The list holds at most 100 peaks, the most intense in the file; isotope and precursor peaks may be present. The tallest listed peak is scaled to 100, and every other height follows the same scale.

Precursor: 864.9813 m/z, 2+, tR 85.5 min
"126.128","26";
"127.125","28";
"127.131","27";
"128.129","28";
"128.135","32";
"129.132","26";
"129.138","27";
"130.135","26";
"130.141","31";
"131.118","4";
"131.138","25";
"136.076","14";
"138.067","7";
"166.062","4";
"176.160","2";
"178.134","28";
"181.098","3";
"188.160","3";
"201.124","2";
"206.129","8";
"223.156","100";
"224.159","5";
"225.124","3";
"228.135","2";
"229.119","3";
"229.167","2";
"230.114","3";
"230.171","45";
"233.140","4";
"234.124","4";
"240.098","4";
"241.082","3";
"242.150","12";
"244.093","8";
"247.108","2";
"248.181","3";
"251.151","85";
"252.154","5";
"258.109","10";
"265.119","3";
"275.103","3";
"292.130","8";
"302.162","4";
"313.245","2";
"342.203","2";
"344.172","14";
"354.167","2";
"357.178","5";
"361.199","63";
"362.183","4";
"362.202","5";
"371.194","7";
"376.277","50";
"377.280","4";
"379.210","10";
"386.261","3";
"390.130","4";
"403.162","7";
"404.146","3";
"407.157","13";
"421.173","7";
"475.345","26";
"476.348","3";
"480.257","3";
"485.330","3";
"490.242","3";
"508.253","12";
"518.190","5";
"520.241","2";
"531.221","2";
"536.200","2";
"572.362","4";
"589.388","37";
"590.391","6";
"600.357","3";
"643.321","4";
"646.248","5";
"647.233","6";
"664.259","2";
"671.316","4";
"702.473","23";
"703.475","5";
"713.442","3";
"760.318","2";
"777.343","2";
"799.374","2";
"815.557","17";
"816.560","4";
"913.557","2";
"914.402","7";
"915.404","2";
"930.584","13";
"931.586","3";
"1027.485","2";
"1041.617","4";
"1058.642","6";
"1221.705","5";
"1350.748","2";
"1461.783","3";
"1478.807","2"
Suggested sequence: HLQEYQDLLNVK(+229.16) (0.99)
PTMs: a TMT 6/10/11-plex tag on K12
Formula: C75[13C]4H126N19[15N]O23
Error: +4.1 ppm
Backbone bonds with an ion: 10 of 11
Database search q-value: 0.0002
Source protein: Glial fibrillary acidic protein (Gfap, P03995)
Location: 342-353
Neutral mass: 1727.948 Da
Interpreted peaks: reporter ion = 126.128 | reporter ion = 127.125 | reporter ion = 127.131 | reporter ion = 128.129 | reporter ion = 128.135 | reporter ion = 129.132 | reporter ion = 129.138 | reporter ion = 130.135 | reporter ion = 130.141 | reporter ion = 131.138 | Imm-Y = 136.076 | int(DL-CO) = 201.124 | a2 = 223.156 | a2 iso1 = 224.159 | int(LN) = 228.135 | int(DL) = 229.119 | int(QE-CO) = 230.114 | tag ion = 230.171 | b2-H2O = 233.140 | int(QE-H2O) = 240.098 | int(LQ) = 242.150 | int(QD) = 244.093 | b2 = 251.151 | b2 iso1 = 252.154 | int(QE) = 258.109 | int(YQ) = 292.130 | int(DLL) = 342.203 | int(QDL) = 357.178 | b3-H2O = 361.199 | b3-NH3 = 362.183 | b3-H2O iso1 = 362.202 | int(LQE) = 371.194 | y1 = 376.277 | y1 iso1 = 377.280 | b3 = 379.210 | int(QEY-H2O) = 403.162 | int(YQD) = 407.157 | int(QEY) = 421.173 | y2 = 475.345 | y2 iso1 = 476.348 | a4 = 480.257 | b4-H2O = 490.242 | b4 = 508.253 | int(YQDL) = 520.241 | int(EYQD) = 536.200 | y3-NH3 = 572.362 | y3 = 589.388 | y3 iso1 = 590.391 | a5 = 643.321 | b5 = 671.316 | y4 = 702.473 | y4 iso1 = 703.475 | b6 = 799.374 | y5 = 815.557 | y5 iso1 = 816.560 | y6-NH3 = 913.557 | b7 = 914.402 | b7 iso1 = 915.404 | y6 = 930.584 | y6 iso1 = 931.586 | b8 = 1027.485 | y7-NH3 = 1041.617 | y7 = 1058.642 | y8 = 1221.705 | y9 = 1350.748 | y10-NH3 = 1461.783 | y10 = 1478.807

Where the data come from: Source species: Mus musculus. Sample conditions: material: spinal cord, Triton X-100 insoluble fraction; extract: 0.5% Triton X-100 insoluble fraction. For digestion, trypsin was used. Note that the instrument was Orbitrap Fusion Lumos.